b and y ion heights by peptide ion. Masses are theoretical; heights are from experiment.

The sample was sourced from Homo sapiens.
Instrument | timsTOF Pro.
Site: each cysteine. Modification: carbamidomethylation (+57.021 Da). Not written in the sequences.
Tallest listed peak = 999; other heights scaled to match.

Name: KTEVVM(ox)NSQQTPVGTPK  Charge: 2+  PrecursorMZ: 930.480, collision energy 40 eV
402.235 271 y(4)
458.261 999 b(4)
557.329 815 b(5)
598.356 271 y(6)
699.404 250 y(7)
1042.553 109 y(10)
1156.596 271 y(11)
1161.557 576 b(10)
1303.631 597 y(12)

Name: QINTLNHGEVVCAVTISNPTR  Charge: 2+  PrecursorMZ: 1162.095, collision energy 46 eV
373.219 999 y(3)
457.241 860 b(4)
487.262 153 y(4)
570.325 375 b(5)
574.294 444 y(5)
684.367 819 b(6)
687.378 694 y(6)
821.426 513 b(7)
878.448 319 b(8)
958.532 694 y(9)
1118.562 694 y(10)
1217.631 833 y(11)
1502.763 139 y(14)

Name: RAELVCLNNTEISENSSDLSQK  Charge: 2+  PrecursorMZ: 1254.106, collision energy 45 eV
275.171 999 y(2)
362.203 412 y(3)
569.341 660 b(5)
729.371 220 b(6)
1094.496 110 y(10)
1300.631 477 b(11)
1413.715 229 b(12)

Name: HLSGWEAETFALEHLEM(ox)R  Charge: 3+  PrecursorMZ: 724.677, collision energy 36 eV
251.150 484 b(2)
322.154 351 y(2)
391.185 273 b(7)^2
395.204 726 b(4)
451.197 414 y(3)
455.706 617 b(8)^2
507.755 609 y(8)^2
564.281 320 y(4)
581.283 976 b(5)
581.290 554 y(9)^2
615.283 999 b(11)^2
631.814 492 y(10)^2
671.825 492 b(12)^2
701.340 695 y(5)
710.326 390 b(6)
731.853 390 y(12)^2
781.363 281 b(7)
796.375 578 y(13)^2
830.383 187 y(6)
861.418 546 b(15)^2
889.414 195 y(14)^2
910.405 164 b(8)
917.925 460 y(15)^2
925.939 273 b(16)^2
943.467 281 y(7)
961.441 874 y(16)^2
1011.453 429 b(9)
1014.504 398 y(8)
1158.521 390 b(10)
1229.559 180 b(11)
1391.662 328 y(11)
1462.699 312 y(12)
1471.685 211 b(13)
1591.742 265 y(13)

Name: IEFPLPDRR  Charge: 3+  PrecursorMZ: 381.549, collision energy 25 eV
243.134 724 b(2)
331.220 532 y(2)
377.222 788 y(6)^2
446.247 513 y(3)
450.756 999 y(7)^2
515.277 312 y(8)^2
543.300 522 y(4)
656.384 266 y(5)
753.437 312 y(6)

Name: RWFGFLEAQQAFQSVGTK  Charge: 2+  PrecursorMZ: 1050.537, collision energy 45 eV
305.182 623 y(3)
343.188 779 b(2)
404.250 571 y(4)
491.282 843 y(5)
619.341 584 y(6)
694.346 999 b(5)
766.409 597 y(7)
807.430 739 b(6)
837.446 636 y(8)
936.473 623 b(7)
965.505 428 y(9)
1007.510 298 b(8)
1135.568 545 b(9)
1263.627 143 b(10)
1334.664 415 b(11)

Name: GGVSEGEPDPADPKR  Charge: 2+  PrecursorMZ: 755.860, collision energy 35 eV
400.267 959 y(3)
430.193 717 b(5)
487.215 434 b(6)
515.294 636 y(4)
616.257 969 b(7)
683.383 999 y(6)
798.410 616 y(7)
828.337 282 b(9)
895.463 313 y(8)
1024.506 252 y(9)
1081.527 596 y(10)
1111.454 444 b(12)
1210.570 394 y(11)
1297.602 464 y(12)

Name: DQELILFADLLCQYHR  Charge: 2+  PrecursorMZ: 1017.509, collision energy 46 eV
244.093 725 b(2)
312.178 451 y(2)
373.135 830 b(3)
475.241 258 y(3)
486.219 999 b(4)
599.304 830 b(5)
603.300 620 y(4)
712.388 411 b(6)
763.330 105 y(5)
876.414 354 y(6)
930.493 89 b(8)
989.499 354 y(7)
1045.520 185 b(9)
1104.526 274 y(8)
1175.563 483 y(9)
1322.631 354 y(10)
1435.715 572 y(11)

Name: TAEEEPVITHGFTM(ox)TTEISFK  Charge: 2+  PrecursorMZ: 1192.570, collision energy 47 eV
381.213 823 y(3)
431.177 602 b(4)
494.297 999 y(4)
1107.532 426 b(10)
1277.608 162 y(11)
1414.667 632 y(12)
1515.715 573 y(13)

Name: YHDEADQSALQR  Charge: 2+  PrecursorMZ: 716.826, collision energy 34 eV
301.130 999 b(2)
303.178 125 y(2)
416.156 450 b(3)
416.262 220 y(3)
487.299 250 y(4)
545.199 370 b(4)
574.331 410 y(5)
616.236 420 b(5)
702.389 385 y(6)
731.263 190 b(6)
817.416 100 y(7)
859.322 200 b(7)
888.453 235 y(8)
946.354 60 b(8)
1017.496 230 y(9)
1130.475 55 b(10)
1132.523 435 y(10)